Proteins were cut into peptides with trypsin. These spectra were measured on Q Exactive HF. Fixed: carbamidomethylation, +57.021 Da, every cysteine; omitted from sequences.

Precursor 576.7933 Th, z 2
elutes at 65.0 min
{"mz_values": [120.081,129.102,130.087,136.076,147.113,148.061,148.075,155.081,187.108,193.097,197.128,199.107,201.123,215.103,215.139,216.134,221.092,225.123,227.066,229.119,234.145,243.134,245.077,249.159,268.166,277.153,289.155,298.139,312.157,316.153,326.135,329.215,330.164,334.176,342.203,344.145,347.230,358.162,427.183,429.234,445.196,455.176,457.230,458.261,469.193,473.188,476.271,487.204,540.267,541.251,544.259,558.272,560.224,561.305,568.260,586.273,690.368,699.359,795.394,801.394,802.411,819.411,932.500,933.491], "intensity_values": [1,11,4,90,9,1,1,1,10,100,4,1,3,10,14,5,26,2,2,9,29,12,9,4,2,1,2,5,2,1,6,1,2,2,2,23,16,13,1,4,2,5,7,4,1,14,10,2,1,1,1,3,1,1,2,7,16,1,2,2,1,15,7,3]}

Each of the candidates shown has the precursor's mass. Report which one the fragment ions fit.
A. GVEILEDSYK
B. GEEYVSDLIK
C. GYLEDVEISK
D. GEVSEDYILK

It's C: GYLEDVEISK.

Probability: 0.99
Fragment ions:
- y(1), 147.113
- y(2), 234.145
- y(3), 347.230
- y(4), 476.271
- y(6), 690.368
- y(7), 819.411
- y(8), 932.500
- b(2), 221.092
- b(3), 334.176
- y(1)-H2O, 129.102
- y(1)-NH3, 130.087
- y(2)-H2O, 216.134
- y(3)-H2O, 329.215
- y(4)-H2O, 458.261
- y(7)-H2O, 801.394
- a(2), 193.097
- int(DV-CO), 187.108
- int(IS), 201.123
- int(DV), 215.103
- int(LE-CO), 215.139
- int(LE-H2O), 225.123
- int(ED-H2O), 227.066
- int(VE), 229.119
- int(LE), 243.134
- int(ED), 245.077
- int(YL-CO), 249.159
- int(YL), 277.153
- int(EIS-H2O), 312.157
- int(EDV-H2O), 326.135
- int(EIS), 330.164
- int(VEI), 342.203
- int(EDV), 344.145
- int(LED), 358.162
- int(VEIS), 429.234
- int(LEDV), 457.230
- int(EDVE), 473.188
- imm. Y, 136.076